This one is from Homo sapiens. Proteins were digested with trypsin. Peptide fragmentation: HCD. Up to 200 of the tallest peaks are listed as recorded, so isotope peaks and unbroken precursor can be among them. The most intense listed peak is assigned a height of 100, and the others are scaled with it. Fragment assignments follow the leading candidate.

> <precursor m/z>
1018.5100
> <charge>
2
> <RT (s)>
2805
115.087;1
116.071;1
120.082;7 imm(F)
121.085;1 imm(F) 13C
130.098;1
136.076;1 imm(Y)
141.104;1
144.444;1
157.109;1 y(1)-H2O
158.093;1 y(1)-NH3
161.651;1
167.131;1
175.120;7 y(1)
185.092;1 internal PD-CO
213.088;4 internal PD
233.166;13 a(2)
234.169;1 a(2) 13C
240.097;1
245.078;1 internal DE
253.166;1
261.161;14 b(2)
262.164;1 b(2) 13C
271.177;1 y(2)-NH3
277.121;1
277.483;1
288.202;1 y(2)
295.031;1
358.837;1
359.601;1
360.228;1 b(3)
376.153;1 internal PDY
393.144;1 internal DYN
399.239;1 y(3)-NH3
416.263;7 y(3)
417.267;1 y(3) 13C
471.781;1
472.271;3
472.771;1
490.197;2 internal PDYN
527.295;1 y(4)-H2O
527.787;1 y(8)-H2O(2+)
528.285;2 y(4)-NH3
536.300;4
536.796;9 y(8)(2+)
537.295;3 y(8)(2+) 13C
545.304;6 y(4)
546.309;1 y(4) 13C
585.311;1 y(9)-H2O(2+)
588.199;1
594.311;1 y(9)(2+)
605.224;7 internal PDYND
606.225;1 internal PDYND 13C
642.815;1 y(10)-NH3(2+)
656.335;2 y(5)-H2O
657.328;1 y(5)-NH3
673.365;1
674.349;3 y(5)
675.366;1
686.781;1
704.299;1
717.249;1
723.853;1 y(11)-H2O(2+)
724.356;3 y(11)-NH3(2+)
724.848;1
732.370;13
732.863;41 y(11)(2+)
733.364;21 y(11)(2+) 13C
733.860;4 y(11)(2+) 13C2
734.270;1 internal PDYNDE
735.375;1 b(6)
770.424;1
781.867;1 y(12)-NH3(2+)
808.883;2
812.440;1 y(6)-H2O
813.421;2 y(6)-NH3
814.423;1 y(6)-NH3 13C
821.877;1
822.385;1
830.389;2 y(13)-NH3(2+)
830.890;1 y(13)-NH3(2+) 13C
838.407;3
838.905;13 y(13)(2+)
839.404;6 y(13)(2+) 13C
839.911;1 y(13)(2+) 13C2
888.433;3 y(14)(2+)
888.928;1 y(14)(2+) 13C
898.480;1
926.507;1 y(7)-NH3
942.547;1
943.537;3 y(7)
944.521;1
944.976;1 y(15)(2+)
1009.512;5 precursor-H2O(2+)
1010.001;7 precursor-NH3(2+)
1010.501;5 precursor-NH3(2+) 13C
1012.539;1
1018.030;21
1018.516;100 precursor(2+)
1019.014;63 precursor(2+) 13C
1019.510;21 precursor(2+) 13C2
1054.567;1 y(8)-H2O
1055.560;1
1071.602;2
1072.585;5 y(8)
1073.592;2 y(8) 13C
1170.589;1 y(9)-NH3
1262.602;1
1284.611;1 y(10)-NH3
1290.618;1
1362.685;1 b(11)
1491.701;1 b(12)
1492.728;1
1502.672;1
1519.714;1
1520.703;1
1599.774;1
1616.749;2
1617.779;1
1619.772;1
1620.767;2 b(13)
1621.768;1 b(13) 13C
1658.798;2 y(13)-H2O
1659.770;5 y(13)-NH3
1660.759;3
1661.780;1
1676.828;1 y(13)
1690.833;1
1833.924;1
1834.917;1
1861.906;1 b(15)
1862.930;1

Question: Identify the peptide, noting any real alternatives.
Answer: FLVPDYNDEIRQ(deam)EQLR - almost certain, 99%

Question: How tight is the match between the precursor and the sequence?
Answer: The m/z calculates to 1018.5078, so the error is +2.1 ppm.